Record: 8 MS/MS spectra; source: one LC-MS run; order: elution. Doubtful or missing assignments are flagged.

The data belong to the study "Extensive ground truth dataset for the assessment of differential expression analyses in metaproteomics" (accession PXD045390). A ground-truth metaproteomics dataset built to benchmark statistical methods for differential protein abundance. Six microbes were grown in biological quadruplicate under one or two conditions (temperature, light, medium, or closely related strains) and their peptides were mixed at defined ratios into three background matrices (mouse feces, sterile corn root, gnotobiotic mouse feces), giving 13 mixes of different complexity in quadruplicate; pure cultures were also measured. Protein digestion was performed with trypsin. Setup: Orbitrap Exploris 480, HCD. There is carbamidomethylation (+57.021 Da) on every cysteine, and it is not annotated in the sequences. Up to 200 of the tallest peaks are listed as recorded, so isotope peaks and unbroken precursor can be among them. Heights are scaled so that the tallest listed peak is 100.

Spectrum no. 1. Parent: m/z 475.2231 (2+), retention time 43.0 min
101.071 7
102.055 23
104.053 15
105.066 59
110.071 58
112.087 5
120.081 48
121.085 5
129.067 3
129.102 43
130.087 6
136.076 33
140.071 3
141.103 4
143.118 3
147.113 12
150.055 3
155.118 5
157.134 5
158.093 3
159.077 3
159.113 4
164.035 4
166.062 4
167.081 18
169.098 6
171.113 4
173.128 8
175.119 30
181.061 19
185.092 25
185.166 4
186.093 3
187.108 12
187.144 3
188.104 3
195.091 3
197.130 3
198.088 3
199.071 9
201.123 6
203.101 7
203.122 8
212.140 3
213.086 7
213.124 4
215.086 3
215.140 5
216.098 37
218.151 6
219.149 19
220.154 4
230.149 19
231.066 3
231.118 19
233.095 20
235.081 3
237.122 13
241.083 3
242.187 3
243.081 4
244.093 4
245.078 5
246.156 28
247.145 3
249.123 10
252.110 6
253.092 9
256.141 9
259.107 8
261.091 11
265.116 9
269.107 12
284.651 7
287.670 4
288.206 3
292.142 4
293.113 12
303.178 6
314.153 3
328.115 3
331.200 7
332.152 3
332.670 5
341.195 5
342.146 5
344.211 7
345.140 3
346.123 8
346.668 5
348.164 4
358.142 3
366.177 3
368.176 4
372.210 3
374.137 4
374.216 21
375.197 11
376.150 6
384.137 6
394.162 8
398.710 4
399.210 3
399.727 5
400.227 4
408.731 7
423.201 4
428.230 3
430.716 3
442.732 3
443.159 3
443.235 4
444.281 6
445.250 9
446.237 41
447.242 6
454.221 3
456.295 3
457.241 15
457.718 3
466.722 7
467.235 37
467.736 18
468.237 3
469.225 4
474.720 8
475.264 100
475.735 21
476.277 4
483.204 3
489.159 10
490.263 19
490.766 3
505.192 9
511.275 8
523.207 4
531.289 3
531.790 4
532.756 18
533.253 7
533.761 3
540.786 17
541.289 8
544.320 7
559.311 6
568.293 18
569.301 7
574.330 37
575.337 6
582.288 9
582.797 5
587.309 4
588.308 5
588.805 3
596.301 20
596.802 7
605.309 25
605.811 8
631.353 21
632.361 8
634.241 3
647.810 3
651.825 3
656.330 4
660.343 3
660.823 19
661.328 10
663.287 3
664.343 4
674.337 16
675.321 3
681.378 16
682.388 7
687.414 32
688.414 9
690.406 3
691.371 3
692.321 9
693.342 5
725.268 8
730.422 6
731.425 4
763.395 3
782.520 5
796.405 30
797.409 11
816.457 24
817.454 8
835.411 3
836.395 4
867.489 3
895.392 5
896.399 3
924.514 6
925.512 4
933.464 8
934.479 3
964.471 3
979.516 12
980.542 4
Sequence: unassigned
Several fragments fit a peptide of similar m/z: SQETYELKAEAR, charge 3, m/z 475.57; its peaks: y1 175.119, b2 216.098, y2 246.156, b3 345.140, y3 375.197, y4 446.237, y5 574.330, y6 687.414, y7 816.457, y8 979.516

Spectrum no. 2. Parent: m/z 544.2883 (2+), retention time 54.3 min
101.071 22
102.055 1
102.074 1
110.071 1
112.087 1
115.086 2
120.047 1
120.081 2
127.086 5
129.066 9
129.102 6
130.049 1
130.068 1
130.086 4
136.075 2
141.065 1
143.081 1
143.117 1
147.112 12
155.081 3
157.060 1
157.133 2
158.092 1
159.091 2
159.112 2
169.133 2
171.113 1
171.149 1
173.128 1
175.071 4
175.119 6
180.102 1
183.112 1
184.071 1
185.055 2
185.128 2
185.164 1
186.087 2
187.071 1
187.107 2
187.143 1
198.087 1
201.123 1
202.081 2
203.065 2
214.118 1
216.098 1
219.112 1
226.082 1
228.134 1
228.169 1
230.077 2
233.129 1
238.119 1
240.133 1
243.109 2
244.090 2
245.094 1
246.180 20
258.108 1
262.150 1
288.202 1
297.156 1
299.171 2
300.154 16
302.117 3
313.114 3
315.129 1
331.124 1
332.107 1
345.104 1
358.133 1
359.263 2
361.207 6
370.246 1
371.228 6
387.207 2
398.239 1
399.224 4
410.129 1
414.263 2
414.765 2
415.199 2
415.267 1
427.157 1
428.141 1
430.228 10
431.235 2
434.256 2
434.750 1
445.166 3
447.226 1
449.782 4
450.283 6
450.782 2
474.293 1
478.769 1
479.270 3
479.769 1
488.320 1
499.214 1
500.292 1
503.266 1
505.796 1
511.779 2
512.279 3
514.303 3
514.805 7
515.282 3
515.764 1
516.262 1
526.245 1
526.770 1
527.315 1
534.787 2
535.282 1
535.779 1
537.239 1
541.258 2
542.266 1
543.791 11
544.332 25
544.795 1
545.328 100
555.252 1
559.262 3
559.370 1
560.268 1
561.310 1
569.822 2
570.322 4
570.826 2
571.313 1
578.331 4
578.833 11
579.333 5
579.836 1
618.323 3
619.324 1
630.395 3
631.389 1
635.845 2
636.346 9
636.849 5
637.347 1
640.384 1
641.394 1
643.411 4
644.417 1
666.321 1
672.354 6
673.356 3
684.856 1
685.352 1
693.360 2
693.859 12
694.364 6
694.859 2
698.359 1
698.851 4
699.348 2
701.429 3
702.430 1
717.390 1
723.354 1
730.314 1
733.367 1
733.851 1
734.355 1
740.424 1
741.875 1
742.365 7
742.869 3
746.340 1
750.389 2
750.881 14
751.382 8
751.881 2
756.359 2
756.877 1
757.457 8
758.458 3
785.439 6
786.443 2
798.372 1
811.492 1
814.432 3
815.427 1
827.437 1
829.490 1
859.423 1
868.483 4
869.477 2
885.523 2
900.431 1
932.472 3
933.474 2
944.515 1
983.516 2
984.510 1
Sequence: DSQNVGQLVK
Estimated confidence: probable
Formula: C45H78N14O17
Monoisotopic mass: 1086.5669 Da
Error: -4.5 ppm
Backbone bonds with an ion: 6 of 9
Labelled peaks:
ion	m/z
imm Q	101.071
imm Q 13C	102.074
y1-H2O	129.102
y1-NH3	130.086
y1	147.112
a2	175.071
b2-H2O	185.055
b2	203.065
y2-H2O	228.169
y2	246.180
b3-H2O	313.114
b3	331.124
y3	359.263
b4-H2O	427.157
b4-NH3	428.141
y8-NH3(2+)	434.750
b4	445.166
y5-NH3	527.315
y6	643.411
y6 13C	644.417
y7-NH3	740.424
y7	757.457
y7 13C	758.458
y8-NH3	868.483
y8	885.523
Apparently also in the isolation window: GPM[+15.9949]IIEPGEK, charge 2, m/z 543.78; its peaks: b2 155.081, b3 302.117, b4 415.199, y4 430.228, y6 672.354, y7 785.439, y8 932.472

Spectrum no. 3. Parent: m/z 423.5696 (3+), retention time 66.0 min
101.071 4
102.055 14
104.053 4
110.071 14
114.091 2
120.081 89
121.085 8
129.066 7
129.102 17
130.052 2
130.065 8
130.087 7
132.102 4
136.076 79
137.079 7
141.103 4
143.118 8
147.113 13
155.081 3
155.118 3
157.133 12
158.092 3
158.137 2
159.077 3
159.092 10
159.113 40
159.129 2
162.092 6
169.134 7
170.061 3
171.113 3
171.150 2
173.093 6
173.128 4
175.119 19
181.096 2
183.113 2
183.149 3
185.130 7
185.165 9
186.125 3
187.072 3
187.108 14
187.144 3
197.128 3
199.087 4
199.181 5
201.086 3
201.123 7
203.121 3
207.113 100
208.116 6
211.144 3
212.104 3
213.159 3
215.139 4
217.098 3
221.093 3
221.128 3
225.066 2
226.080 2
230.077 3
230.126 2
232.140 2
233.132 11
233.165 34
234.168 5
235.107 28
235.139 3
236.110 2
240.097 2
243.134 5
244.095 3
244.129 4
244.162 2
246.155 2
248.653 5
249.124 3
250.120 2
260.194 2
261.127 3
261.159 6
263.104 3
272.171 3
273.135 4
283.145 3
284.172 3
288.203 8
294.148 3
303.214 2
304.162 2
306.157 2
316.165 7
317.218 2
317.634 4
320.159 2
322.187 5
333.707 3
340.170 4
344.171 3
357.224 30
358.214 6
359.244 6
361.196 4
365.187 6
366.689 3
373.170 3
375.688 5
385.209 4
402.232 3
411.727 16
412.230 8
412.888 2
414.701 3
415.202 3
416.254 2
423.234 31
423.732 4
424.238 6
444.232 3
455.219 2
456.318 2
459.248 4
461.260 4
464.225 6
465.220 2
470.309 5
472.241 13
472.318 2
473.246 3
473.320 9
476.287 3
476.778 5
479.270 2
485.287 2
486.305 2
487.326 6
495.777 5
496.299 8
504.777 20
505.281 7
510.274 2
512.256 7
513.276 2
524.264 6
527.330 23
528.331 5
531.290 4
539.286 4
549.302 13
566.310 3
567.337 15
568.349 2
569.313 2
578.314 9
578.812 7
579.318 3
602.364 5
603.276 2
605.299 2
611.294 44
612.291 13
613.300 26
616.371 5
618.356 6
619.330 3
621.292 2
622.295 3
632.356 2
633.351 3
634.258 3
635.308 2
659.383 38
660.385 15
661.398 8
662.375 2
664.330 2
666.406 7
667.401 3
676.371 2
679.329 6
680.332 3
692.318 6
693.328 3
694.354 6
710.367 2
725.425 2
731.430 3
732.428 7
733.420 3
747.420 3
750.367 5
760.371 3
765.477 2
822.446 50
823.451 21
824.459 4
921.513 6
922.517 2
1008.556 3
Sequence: LFSVYGEGLRK
Estimated confidence: secure
Formula: C59H93N15O16
Monoisotopic mass: 1267.6925 Da
Error: -4.3 ppm
Backbone bonds with an ion: 9 of 10
Labelled peaks:
ion	m/z
imm E	102.055
imm F	120.081
imm F 13C	121.085
y1-H2O	129.102
y1-NH3	130.087
imm Y	136.076
imm Y 13C	137.079
y1	147.113
GEG-H2O internal	226.080
a2	233.165
a2 13C	234.168
GEG internal	244.095
b2	261.159
y2	303.214
VYG internal	320.159
y7(2+)	411.727
y7(2+) 13C	412.230
y8(2+)	461.260
y4	473.320
y9-H2O(2+)	495.777
y9(2+)	504.777
y9(2+) 13C	505.281
y10(2+)	578.314
y10(2+) 13C	578.812
y10(2+) 13C2	579.318
y5	602.364
y6	659.383
y6 13C	660.385
y7	822.446
y7 13C	823.451
y7 13C2	824.459
y8	921.513
y8 13C	922.517
y9	1008.556

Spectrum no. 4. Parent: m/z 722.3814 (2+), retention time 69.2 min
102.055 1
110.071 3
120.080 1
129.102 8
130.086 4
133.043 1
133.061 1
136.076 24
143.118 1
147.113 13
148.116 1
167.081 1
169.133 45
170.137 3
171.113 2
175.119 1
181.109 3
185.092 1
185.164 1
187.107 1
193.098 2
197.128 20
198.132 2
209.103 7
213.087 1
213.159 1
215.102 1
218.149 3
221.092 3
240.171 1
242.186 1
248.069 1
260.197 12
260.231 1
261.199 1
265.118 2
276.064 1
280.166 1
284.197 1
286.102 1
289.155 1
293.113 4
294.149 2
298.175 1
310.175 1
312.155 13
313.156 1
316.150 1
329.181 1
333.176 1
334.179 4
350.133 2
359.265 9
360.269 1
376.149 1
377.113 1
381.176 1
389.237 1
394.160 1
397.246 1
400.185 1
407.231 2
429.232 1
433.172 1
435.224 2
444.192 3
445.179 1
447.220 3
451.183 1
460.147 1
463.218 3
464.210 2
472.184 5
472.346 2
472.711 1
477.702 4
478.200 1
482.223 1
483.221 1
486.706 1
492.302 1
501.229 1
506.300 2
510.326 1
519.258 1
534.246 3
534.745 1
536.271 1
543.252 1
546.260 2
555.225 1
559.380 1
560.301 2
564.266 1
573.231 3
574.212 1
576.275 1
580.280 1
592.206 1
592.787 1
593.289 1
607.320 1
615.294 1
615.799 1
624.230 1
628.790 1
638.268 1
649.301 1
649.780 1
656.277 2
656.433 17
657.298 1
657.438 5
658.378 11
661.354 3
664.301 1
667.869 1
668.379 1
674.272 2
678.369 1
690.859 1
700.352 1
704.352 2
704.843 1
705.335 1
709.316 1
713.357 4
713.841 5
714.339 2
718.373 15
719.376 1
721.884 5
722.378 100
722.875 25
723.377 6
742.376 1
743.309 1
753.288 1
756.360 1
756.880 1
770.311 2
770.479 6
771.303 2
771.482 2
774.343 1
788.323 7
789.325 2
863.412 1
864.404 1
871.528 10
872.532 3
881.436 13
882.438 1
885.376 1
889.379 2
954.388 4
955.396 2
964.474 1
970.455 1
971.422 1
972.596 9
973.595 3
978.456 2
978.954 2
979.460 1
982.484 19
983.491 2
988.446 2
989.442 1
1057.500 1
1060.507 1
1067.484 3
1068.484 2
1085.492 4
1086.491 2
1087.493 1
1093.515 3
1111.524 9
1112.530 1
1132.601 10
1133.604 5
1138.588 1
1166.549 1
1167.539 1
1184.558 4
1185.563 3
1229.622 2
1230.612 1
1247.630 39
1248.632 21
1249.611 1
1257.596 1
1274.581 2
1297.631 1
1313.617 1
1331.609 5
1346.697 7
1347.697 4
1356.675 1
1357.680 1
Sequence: no confident match

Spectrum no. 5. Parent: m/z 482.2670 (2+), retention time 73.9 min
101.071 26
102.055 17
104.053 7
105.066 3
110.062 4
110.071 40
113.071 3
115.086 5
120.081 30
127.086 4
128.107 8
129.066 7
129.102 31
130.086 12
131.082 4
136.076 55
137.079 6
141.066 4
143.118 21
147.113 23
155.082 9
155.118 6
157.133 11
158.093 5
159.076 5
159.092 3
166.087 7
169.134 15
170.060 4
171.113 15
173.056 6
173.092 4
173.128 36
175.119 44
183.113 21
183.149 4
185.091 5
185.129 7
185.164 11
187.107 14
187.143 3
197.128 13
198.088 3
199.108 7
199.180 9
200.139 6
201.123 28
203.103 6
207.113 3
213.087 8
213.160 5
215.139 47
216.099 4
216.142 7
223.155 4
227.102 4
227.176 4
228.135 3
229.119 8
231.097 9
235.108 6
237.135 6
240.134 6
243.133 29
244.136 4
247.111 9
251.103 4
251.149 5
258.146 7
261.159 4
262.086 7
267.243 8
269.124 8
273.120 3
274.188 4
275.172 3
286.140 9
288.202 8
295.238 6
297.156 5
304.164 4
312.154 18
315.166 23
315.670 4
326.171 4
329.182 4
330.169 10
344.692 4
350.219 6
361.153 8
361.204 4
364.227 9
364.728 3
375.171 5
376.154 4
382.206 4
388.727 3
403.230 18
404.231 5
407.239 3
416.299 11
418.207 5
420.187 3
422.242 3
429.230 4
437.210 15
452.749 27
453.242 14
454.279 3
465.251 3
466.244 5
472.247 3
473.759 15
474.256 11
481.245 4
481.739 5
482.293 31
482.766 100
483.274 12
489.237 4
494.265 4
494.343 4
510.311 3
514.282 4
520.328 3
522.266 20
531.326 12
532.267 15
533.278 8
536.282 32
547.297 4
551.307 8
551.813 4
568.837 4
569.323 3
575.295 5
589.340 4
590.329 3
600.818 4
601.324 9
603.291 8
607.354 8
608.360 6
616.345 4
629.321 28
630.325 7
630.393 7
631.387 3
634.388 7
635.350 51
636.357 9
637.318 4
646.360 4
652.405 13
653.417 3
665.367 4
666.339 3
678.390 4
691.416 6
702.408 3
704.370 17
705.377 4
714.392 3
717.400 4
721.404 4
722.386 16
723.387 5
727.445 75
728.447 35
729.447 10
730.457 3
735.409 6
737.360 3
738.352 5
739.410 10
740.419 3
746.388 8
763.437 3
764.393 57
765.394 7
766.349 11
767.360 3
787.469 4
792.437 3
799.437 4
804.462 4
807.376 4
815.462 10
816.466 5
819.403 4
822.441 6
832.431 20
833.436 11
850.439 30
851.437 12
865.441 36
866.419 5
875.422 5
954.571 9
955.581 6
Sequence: IDGAFKNAK
Estimated confidence: favoured
Labelled peaks:
ion	m/z
imm F	120.081
y1-H2O	129.102
y1-NH3	130.086
y1	147.113
y2-H2O	200.139
a2	201.123
b2	229.119
a3	258.146
b3	286.140
y3-NH3	315.166
p-NH3(2+)	473.759
p-NH3(2+) 13C	474.256
y5-NH3	590.329
y5	607.354
y5 13C	608.360
y6	678.390
y7	735.409
b7	746.388
y8-H2O	832.431
y8-H2O 13C	833.436
y8	850.439
y8 13C	851.437

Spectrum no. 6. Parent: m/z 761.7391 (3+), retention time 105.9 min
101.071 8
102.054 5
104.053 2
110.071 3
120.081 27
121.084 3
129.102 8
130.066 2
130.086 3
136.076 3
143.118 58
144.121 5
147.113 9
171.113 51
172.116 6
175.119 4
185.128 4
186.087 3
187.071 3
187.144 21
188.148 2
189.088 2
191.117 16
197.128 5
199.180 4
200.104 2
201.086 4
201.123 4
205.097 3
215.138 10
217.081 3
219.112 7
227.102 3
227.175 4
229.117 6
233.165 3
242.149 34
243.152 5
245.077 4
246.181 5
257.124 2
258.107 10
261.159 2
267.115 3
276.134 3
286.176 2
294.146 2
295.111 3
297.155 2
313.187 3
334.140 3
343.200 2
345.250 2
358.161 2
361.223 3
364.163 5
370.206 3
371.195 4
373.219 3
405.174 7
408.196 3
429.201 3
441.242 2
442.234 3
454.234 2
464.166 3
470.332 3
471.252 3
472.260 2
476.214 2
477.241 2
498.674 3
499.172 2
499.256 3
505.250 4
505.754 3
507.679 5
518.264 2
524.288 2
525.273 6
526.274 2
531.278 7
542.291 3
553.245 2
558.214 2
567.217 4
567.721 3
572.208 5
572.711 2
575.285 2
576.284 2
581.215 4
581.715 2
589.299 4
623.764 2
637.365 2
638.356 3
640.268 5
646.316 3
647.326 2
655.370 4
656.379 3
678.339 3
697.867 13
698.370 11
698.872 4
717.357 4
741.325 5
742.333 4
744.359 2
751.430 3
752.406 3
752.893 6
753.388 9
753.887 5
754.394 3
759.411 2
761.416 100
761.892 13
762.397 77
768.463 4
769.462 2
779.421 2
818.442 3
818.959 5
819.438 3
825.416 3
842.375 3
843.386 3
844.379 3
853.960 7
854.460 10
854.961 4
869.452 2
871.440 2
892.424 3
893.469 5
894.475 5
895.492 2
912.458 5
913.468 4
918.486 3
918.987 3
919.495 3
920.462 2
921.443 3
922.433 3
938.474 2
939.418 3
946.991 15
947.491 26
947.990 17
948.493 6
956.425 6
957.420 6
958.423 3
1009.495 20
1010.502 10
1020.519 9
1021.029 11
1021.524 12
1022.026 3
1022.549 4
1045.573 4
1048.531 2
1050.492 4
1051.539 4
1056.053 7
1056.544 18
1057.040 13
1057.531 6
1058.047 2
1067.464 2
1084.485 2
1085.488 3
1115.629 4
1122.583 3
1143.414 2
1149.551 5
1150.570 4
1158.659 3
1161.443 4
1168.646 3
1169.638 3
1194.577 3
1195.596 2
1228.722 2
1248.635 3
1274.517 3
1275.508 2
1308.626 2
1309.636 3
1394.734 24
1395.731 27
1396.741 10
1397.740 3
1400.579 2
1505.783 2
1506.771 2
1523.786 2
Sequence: unknown
Several fragments fit a peptide of similar m/z: AVAFGEALQPEFKDYAAQVVK, charge 3, m/z 761.07; its peaks: y1 147.113, b2 171.113, b3 242.149, y2 246.181, y3 345.250, b6 575.285, b7 646.316, y8 893.469, y12 1394.734

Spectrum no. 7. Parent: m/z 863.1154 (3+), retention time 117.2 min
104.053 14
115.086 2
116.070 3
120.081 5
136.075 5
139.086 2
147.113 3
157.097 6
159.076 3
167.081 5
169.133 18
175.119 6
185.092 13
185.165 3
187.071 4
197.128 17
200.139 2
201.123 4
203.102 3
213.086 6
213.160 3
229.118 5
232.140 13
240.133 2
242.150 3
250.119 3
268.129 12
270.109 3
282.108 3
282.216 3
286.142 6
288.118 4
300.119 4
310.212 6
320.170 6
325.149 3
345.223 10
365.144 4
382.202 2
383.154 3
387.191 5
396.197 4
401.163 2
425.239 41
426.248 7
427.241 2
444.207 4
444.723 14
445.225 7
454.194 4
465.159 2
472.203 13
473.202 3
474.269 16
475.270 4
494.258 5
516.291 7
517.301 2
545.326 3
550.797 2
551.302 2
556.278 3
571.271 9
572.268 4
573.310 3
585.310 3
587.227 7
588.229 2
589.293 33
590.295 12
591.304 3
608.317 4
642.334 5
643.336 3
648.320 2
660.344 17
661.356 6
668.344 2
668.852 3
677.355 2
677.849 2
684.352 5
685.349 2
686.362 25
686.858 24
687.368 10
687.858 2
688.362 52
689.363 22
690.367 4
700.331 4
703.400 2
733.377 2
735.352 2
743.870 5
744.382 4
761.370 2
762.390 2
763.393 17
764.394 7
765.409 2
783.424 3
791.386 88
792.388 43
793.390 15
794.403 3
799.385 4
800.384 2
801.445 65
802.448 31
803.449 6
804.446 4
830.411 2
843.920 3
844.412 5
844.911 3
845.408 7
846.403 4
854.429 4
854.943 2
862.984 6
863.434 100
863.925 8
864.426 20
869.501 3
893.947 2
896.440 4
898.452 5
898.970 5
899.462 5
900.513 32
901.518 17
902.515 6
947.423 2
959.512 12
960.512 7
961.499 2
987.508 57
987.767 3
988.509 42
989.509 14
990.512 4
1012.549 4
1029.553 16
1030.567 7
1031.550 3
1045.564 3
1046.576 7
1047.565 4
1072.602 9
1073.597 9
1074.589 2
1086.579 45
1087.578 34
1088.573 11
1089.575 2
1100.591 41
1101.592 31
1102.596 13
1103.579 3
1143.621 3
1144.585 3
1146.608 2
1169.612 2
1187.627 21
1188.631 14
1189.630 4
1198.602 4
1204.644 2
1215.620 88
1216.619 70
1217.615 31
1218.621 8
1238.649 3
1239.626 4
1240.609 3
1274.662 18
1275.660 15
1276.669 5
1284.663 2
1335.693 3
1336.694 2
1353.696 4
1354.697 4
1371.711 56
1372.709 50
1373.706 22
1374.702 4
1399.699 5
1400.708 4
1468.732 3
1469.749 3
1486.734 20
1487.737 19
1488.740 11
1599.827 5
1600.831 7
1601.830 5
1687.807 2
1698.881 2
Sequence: unknown
Several fragments fit a peptide of similar m/z: RYPVGSMPVIDPSTGEVLVDELGR, charge 3, m/z 862.78; its peaks: y1 175.119, y2 232.140, b2 320.170, y3 345.223, y4 474.269, b4 516.291, y5 589.293, b6 660.344, y6 688.362, b7 791.386, y7 801.445, y8 900.513, b9 987.508, y9 1029.553, y10 1086.579, b10 1100.591, y11 1187.627, b11 1215.620, y12 1274.662, y13 1371.711, b13 1399.699, y14 1486.734, y15 1599.827, y16 1698.881

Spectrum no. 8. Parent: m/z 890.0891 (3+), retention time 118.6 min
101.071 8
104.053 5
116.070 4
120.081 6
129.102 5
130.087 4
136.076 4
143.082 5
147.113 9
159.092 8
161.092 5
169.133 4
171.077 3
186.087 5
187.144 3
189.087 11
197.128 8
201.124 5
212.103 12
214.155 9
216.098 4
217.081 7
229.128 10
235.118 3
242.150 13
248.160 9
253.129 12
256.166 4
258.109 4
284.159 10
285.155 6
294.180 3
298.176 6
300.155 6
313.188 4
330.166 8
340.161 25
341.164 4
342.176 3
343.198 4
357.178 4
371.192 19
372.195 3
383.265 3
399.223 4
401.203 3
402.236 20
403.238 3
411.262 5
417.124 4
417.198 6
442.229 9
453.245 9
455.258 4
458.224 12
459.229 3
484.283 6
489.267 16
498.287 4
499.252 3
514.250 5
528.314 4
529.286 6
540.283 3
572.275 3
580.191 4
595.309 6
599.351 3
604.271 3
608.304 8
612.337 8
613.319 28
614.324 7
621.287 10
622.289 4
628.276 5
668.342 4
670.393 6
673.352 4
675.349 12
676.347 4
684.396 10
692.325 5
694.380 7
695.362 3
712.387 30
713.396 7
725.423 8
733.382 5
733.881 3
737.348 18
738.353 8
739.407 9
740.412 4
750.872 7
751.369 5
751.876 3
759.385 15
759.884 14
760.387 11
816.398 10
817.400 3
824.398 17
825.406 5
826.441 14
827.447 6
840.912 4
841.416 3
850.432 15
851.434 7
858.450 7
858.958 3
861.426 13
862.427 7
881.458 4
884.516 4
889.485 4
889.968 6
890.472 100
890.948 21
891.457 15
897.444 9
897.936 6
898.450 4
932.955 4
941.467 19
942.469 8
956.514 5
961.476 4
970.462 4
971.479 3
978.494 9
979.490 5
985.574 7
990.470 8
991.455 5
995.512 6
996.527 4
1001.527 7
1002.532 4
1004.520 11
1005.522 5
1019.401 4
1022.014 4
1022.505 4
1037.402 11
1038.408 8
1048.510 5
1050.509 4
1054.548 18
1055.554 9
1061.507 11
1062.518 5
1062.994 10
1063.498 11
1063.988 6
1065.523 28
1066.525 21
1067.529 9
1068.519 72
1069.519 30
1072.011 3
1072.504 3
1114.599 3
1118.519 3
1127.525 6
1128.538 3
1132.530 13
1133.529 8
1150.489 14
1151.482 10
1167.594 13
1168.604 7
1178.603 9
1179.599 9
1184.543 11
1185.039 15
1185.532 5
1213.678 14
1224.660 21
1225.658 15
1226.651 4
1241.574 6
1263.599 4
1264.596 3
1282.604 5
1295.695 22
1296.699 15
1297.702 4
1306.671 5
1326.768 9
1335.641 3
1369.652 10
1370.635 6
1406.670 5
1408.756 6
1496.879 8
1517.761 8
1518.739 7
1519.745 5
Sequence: none found
Several fragments fit a peptide of similar m/z: TDLQYADDDIPNQLSQIENM[+15.9949]VTK, charge 3, m/z 889.75; its peaks: y1 147.113, b2 217.081, y2 248.160, b3 330.166, b4 458.224, y5 608.304, b5 621.287, b6 692.325, y6 737.348, y7 850.432, y8 978.494, b9 1037.402, y9 1065.523, b10 1150.489, y10 1178.603, y11 1306.671, y13 1517.761